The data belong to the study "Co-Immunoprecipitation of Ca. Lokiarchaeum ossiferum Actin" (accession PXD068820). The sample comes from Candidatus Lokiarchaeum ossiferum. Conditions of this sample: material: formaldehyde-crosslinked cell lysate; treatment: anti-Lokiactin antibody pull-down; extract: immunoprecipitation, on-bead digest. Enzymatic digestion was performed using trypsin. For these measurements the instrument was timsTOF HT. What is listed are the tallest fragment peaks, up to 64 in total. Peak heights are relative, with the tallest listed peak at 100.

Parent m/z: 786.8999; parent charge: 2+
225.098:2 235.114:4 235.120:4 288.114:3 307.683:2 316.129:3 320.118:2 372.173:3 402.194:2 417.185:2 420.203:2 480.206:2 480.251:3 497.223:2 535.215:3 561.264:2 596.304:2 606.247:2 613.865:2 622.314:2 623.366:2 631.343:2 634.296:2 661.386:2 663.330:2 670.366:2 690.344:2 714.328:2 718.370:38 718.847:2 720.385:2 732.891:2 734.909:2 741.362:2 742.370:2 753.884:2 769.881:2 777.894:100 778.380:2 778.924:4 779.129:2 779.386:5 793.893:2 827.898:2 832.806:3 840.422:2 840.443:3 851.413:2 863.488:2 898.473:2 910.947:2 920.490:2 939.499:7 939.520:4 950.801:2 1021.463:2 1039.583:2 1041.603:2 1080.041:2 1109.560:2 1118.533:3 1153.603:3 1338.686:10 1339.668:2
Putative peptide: HPNADVVVNFASFR
Conf.: near certain
Competing matches: none found
PTMs: none
Formula: C71H105N21O20
Error: +0.5 ppm
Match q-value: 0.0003
Organism: Candidatus Lokiarchaeum
Neutral mass: 1571.785 Da
Residues whose order the peaks leave open: N3-A4, D5-V6, N9-F10, A11-R14
Peak labels:
m/z 235.120: b_2
m/z 402.194: b_4-H2O
m/z 420.203: b_4
m/z 480.251: y_4
m/z 596.304: int. PNADVV
m/z 634.296: b_6
m/z 718.370: y_13^2+
m/z 741.362: y_6
m/z 777.894: p-H2O^2+
m/z 778.380: p-NH3^2+
m/z 840.443: y_7
m/z 939.499: y_8
m/z 1153.603: y_10
m/z 1338.686: y_12